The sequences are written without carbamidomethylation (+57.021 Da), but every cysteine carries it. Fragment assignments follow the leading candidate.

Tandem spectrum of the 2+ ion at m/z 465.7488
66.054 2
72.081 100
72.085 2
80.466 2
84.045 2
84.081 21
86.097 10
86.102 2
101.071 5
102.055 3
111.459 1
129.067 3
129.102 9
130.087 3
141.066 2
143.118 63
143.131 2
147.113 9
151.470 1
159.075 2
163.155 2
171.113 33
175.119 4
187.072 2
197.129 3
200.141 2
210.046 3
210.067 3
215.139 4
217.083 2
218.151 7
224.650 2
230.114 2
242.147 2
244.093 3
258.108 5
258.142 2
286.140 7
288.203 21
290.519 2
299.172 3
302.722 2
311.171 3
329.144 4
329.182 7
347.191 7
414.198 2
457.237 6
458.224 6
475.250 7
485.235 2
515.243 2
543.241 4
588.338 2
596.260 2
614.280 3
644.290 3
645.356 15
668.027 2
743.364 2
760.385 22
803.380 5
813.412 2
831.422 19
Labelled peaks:
mz,ion
147.113,y1
218.151,y2
347.191,y3
475.250,y4
588.338,y5
645.356,y6
760.385,y7
831.422,y8
171.113,b2
286.140,b3
129.102,y1-H2O
130.087,y1-NH3
200.141,y2-H2O
329.182,y3-H2O
458.224,y4-NH3
743.364,y7-NH3
813.412,y8-H2O
143.118,a2
258.142,a3
457.237,parent-NH3²⁺
159.075,int. AD-CO
187.072,int. AD
230.114,int. QE-CO
244.093,int. ADG
258.108,int. QE
299.172,int. GLQ
329.144,int. QEA
414.198,int. DGLQ
72.081,imm. V
84.045,imm. E-H2O
84.081,imm. K-NH3
86.097,imm. L/I
101.071,imm. Q
102.055,imm. E
Top hit: VADGLQEAK, 99%
Modifications: none; Theoretical neutral mass: 929.4818 Da; Protein's organism: Caenorhabditis elegans; Observed mass: 929.483 Da; Order taken from the database: none

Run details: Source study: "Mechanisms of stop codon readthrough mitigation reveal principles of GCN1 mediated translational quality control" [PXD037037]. Species listed for the study: Caenorhabditis elegans and Homo sapiens. Digestion: trypsin. The measurements used Q Exactive HF as the mass spectrometer and HCD for fragmentation.